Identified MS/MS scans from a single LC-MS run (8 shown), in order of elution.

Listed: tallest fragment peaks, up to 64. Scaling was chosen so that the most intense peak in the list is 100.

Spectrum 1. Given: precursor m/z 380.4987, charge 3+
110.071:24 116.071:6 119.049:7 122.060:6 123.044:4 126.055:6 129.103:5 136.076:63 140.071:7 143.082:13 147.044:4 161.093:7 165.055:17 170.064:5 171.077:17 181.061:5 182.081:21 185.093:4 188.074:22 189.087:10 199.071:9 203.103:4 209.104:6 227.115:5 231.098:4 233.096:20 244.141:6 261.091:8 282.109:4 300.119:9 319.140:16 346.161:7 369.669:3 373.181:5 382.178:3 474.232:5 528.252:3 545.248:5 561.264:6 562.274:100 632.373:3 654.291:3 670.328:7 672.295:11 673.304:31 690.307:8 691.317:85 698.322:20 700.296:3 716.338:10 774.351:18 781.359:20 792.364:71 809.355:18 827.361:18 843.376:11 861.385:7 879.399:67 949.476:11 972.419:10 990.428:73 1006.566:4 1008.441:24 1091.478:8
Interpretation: MESTESRHY (very high, 99%)
Chemical formula: C46H70N14O18S; Calculated monoisotopic mass: 1138.4713 Da; Explained intensity: 68%; Taxon: Homo sapiens
Ions assigned: {"110.071": "immonium H", "136.076": "immonium Y", "161.093": "int(ST-CO)", "171.077": "int(ST-H2O)", "182.081": "y1", "189.087": "int(ST)", "203.103": "int(TE-CO)", "231.098": "int(TE)", "233.096": "a2", "244.141": "int(SR)", "261.091": "b2", "319.140": "y2", "346.161": "y5 2+", "373.181": "int(ESR)", "474.232": "int(TESR)", "545.248": "y4-NH3", "562.274": "y4", "673.304": "y5-H2O", "691.317": "y5", "774.351": "y6-H2O", "792.364": "y6", "861.385": "y7-H2O", "879.399": "y7", "990.428": "y8-H2O", "1008.441": "y8"}

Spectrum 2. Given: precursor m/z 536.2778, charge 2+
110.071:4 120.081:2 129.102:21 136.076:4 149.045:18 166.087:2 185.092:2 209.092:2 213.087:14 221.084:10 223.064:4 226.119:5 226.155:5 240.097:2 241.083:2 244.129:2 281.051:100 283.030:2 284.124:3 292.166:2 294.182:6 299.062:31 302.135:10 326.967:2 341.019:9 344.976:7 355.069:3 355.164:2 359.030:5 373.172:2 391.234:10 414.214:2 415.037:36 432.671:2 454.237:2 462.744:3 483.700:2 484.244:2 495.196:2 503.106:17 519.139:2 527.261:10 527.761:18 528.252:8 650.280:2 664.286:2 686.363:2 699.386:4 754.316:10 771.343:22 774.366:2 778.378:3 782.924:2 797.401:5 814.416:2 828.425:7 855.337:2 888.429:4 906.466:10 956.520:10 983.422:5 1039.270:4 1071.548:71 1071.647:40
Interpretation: DKENYKKF (high, 90%)
Chemical formula: C49H74N12O15; Calculated monoisotopic mass: 1070.5397 Da; Explained intensity: 24%
Ions assigned: {"120.081": "immonium F", "136.076": "immonium Y", "166.087": "y1", "226.119": "b2-H2O", "244.129": "b2", "294.182": "y2", "355.164": "b3-H2O", "373.172": "b3", "527.761": "prec-NH3 2+", "650.280": "b5", "699.386": "y5", "778.378": "b6", "828.425": "y6", "906.466": "b7", "956.520": "y7", "1071.548": "prec"}

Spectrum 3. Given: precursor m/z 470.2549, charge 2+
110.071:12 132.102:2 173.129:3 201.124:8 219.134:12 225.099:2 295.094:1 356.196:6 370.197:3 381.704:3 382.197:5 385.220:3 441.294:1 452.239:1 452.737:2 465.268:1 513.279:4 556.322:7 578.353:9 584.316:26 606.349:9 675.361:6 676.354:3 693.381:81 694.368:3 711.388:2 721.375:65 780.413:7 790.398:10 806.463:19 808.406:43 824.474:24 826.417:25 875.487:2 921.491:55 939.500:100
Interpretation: DLRQAHSL (very high, 99%)
Chemical formula: C39H66N14O13; Calculated monoisotopic mass: 938.4934 Da; Explained intensity: 77%; Taxon: Homo sapiens
Ions assigned: {"110.071": "immonium H", "132.102": "y1", "201.124": "a2", "219.134": "y2", "225.099": "int(HS)", "356.196": "y3", "385.220": "b3", "513.279": "b4", "556.322": "a5", "584.316": "b5", "693.381": "y6-H2O", "694.368": "y6-NH3", "711.388": "y6", "721.375": "b6", "780.413": "a7", "790.398": "b7-H2O", "806.463": "y7-H2O", "808.406": "b7", "824.474": "y7", "939.500": "prec"}

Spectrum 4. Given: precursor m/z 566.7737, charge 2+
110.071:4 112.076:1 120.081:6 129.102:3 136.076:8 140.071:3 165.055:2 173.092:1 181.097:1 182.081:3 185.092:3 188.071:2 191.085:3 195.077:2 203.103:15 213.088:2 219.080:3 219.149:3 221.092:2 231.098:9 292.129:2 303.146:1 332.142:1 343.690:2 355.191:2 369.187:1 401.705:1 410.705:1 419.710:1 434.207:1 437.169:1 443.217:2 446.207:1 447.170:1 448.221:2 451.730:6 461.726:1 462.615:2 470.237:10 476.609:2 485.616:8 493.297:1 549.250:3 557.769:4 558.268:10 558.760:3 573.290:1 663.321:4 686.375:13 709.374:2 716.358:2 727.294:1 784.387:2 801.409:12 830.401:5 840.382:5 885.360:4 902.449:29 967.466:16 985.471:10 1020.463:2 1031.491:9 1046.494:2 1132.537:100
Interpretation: TETDLRNHF (very high, 99%)
Chemical formula: C48H73N15O17; Calculated monoisotopic mass: 1131.5309 Da; Explained intensity: 65%; Taxon: Homo sapiens
Ions assigned: {"110.071": "immonium H", "120.081": "immonium F", "203.103": "a2", "213.088": "b2-H2O", "231.098": "b2", "303.146": "y2", "332.142": "b3", "343.690": "y5 2+", "443.217": "y7-NH3 2+", "447.170": "b4", "451.730": "y7 2+", "557.769": "prec-H2O 2+", "573.290": "y4", "686.375": "y5", "716.358": "b6", "801.409": "y6", "830.401": "b7", "902.449": "y7", "967.466": "b8", "1031.491": "y8", "1132.537": "prec"}

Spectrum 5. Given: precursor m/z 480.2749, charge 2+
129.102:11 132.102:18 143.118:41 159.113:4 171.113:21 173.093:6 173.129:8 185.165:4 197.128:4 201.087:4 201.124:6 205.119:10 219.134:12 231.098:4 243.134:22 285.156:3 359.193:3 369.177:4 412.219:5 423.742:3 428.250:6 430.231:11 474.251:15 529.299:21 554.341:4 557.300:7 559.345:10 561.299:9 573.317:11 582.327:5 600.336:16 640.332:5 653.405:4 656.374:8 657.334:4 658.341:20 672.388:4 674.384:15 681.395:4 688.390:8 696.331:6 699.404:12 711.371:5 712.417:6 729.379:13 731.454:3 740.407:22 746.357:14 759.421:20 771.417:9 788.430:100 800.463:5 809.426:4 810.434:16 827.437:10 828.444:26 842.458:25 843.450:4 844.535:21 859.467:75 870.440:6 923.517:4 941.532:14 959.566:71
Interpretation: LSAGVTEAVL (very high, 99%)
Chemical formula: C42H74N10O15; Calculated monoisotopic mass: 958.5335 Da; Explained intensity: 20%; Taxon: Homo sapiens
Ions assigned: {"132.102": "y1", "173.129": "a2", "201.124": "b2", "428.250": "b5", "529.299": "b6", "640.332": "b7-H2O", "658.341": "b7", "688.390": "y7", "711.371": "b8-H2O", "729.379": "b8", "759.421": "y8", "810.434": "b9-H2O", "828.444": "b9"}

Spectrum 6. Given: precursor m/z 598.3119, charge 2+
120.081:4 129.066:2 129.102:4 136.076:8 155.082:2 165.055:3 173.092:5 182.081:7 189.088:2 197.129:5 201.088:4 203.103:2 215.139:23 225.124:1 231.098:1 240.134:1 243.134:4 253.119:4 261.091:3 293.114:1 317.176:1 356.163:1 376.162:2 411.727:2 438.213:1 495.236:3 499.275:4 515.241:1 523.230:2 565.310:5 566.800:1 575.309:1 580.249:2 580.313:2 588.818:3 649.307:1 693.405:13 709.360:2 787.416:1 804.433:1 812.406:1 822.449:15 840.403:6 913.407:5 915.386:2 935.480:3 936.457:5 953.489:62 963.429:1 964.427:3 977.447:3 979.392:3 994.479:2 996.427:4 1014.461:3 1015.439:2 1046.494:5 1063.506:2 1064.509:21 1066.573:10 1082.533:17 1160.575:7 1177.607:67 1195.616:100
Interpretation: EIMEKRYNL (very high, 99%)
Chemical formula: C52H86N14O16S; Calculated monoisotopic mass: 1194.6067 Da; Explained intensity: 53%; Taxon: Homo sapiens
Ions assigned: {"136.076": "immonium Y", "215.139": "a2", "225.124": "b2-H2O", "243.134": "b2", "356.163": "b3-H2O", "411.727": "y6 2+", "565.310": "y4", "693.405": "y5", "787.416": "b6", "804.433": "y6-H2O", "822.449": "y6", "935.480": "y7-H2O", "936.457": "y7-NH3", "953.489": "y7", "1066.573": "y8", "1195.616": "prec"}

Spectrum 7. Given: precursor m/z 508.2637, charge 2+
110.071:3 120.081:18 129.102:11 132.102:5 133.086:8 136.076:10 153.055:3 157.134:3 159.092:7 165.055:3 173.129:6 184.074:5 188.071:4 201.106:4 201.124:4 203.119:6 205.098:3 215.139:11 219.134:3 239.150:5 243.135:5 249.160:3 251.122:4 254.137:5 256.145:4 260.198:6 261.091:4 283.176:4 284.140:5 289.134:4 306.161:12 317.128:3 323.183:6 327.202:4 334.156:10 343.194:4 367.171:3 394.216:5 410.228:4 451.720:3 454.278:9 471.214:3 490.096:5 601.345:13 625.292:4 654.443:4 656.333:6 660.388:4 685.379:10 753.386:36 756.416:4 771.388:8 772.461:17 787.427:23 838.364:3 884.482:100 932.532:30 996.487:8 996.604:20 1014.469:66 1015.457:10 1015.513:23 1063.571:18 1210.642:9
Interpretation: MPWFHGKI (very high, 99%)
Chemical formula: C50H70N12O9S; Calculated monoisotopic mass: 1014.5109 Da; Explained intensity: 37%
Ions assigned: {"110.071": "immonium H", "120.081": "immonium F", "132.102": "y1", "159.092": "immonium W", "201.106": "a2", "260.198": "y2", "323.183": "int(HGK)", "394.216": "y6 2+", "454.278": "y4", "471.214": "int(WFH)", "601.345": "y5", "625.292": "int(PWFHG)", "753.386": "int(PWFHGK)", "787.427": "y6", "884.482": "y7"}

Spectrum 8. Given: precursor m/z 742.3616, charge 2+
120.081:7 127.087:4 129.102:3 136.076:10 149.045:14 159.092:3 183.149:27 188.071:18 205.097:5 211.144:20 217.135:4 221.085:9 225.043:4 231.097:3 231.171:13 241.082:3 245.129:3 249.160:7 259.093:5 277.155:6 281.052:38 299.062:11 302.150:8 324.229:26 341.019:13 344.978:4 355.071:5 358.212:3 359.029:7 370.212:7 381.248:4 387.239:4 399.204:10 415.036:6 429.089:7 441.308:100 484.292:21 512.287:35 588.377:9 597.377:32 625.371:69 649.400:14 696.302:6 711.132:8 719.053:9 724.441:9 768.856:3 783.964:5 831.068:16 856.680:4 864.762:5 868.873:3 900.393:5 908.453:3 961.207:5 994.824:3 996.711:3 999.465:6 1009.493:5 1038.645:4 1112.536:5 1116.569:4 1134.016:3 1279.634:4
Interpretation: EEIIVKAMSDYW (high, 90%)
Chemical formula: C68H102N14O21S; Calculated monoisotopic mass: 1482.7065 Da; Explained intensity: 7%; Taxon: Homo sapiens
Ions assigned: {"136.076": "immonium Y", "159.092": "immonium W", "205.097": "y1", "231.097": "a2", "241.082": "b2-H2O", "259.093": "b2", "900.393": "y7", "999.465": "y8", "1112.536": "y9", "1116.569": "b10", "1279.634": "b11"}

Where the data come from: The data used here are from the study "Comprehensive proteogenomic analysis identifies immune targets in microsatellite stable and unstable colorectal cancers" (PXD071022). Species of origin: Homo sapiens. Note that the peptides were measured with no protease digestion. Data were collected on Orbitrap Ascend.